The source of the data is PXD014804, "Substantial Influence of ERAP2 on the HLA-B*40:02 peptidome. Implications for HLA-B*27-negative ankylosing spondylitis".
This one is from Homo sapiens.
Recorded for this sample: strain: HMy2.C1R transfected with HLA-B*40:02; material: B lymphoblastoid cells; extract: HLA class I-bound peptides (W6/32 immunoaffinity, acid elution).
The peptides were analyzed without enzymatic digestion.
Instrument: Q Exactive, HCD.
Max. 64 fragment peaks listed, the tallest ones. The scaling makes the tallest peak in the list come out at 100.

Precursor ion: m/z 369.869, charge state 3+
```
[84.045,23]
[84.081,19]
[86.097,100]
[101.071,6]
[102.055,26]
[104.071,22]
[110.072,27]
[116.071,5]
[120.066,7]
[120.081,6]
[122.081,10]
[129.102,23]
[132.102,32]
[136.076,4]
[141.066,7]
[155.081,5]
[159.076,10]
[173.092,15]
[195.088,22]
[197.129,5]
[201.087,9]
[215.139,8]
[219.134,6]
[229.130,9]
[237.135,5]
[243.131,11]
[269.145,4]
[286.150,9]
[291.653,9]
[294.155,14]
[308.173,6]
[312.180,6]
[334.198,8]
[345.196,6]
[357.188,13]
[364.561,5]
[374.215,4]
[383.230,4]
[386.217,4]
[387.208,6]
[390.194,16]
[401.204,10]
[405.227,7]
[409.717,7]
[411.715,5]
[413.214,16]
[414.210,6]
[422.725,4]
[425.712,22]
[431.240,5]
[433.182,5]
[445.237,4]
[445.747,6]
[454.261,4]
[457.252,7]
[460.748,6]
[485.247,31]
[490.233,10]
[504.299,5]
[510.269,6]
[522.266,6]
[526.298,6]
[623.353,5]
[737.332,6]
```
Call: AERQPLGHVT
Confidence: 0.99
Other contenders: none
Calculated mass: 1106.5833 Da
Share of listed intensity explained: 57%
Bonds covered: 7 of 9
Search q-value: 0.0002
Precursor neutral mass: 1106.585 Da
Residues the ladder does not order: A1-E2, G7-H8
Peak assignments:
```
[84.045,23] <imm. E-H2O>
[84.081,19] <n/a>
[86.097,100] <imm. L/I>
[101.071,6] <imm. Q>
[102.055,26] <y1-H2O>
[104.071,22] <n/a>
[110.072,27] <imm. H>
[116.071,5] <n/a>
[120.066,7] <y1>
[120.081,6] <n/a>
[122.081,10] <n/a>
[129.102,23] <n/a>
[132.102,32] <n/a>
[136.076,4] <n/a>
[141.066,7] <n/a>
[155.081,5] <n/a>
[159.076,10] <n/a>
[173.092,15] <a2>
[195.088,22] <internal GH>
[197.129,5] <n/a>
[201.087,9] <b2>
[215.139,8] <n/a>
[219.134,6] <y2>
[229.130,9] <n/a>
[237.135,5] <internal HV>
[243.131,11] <b4^2>
[269.145,4] <n/a>
[286.150,9] <internal ER>
[291.653,9] <b5^2>
[294.155,14] <internal GHV>
[308.173,6] <internal LGH>
[312.180,6] <y6^2>
[334.198,8] <n/a>
[345.196,6] <n/a>
[357.188,13] <b3>
[364.561,5] <n/a>
[374.215,4] <n/a>
[383.230,4] <n/a>
[386.217,4] <n/a>
[387.208,6] <n/a>
[390.194,16] <n/a>
[401.204,10] <n/a>
[405.227,7] <internal PLGH>
[409.717,7] <n/a>
[411.715,5] <n/a>
[413.214,16] <y4>
[414.210,6] <internal ERQ>
[422.725,4] <n/a>
[425.712,22] <n/a>
[431.240,5] <n/a>
[433.182,5] <n/a>
[445.237,4] <b8^2>
[445.747,6] <y8-NH3^2>
[454.261,4] <y8^2>
[457.252,7] <a4>
[460.748,6] <n/a>
[485.247,31] <b4>
[490.233,10] <n/a>
[504.299,5] <n/a>
[510.269,6] <y9-NH3^2>
[522.266,6] <n/a>
[526.298,6] <y5>
[623.353,5] <y6>
[737.332,6] <n/a>
```